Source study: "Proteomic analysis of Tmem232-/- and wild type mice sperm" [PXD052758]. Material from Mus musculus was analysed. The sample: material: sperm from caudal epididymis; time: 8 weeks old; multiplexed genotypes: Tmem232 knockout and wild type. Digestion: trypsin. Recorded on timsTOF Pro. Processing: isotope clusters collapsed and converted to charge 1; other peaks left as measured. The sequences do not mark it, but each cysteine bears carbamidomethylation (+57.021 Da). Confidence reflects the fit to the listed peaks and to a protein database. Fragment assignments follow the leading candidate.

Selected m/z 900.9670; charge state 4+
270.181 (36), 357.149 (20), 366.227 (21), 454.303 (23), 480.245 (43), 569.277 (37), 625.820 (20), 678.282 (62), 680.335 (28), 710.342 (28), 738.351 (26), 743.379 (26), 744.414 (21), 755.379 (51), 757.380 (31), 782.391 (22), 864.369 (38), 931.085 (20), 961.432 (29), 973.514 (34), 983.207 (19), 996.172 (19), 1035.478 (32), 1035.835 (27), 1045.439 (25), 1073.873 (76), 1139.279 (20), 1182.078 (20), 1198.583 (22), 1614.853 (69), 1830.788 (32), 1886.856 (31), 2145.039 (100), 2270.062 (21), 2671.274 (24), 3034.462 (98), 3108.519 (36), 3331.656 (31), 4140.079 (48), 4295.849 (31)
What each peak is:
y4 480.245
y14 1614.853
y20^2 1198.583
y25 3034.462
y26^3 1035.835
y28 3331.656
b3 270.181
Interpretation: GLVLIAFSQYLQKCSYDEHAKLVQEVTDFAK
Posterior probability: 60%